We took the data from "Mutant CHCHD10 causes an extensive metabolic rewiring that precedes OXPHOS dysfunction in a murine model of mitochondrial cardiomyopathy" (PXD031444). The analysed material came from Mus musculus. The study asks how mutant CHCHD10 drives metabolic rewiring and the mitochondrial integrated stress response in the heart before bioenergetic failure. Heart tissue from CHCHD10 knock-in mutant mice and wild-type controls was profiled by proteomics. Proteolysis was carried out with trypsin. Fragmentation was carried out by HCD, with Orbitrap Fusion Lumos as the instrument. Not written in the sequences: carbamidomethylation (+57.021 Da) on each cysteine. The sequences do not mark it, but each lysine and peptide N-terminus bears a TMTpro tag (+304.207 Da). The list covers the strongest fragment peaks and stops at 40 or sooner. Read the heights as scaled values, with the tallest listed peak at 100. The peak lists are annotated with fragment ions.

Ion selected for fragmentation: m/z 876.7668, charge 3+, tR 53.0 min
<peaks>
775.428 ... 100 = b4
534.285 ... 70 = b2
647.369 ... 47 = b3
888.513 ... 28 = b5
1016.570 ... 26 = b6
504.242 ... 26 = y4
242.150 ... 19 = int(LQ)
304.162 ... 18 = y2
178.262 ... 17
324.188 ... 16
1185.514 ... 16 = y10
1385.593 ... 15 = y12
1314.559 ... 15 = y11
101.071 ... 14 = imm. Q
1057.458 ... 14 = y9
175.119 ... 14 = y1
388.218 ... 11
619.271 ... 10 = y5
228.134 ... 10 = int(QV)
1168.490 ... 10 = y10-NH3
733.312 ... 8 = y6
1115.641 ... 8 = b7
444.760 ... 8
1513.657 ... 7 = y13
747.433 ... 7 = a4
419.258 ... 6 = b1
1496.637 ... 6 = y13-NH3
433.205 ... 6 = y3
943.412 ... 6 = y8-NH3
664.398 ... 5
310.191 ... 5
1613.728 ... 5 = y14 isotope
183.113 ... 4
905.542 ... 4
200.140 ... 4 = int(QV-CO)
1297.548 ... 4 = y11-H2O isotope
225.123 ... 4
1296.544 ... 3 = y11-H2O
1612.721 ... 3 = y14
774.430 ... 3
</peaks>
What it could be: {"NDLQLQVQAEQD(-18.01)NLNDAEER": 0.90}
Mods: dehydration on D12
Molecular formula: C102[13C]7H175N31[15N]2O42
Theoretical neutral mass: 2627.2748 Da
Error: +1.4 ppm
Matched intensity: 87%
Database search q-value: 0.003
Protein's organism: Mus musculus
Order not fixed by the main ion series: D12-L14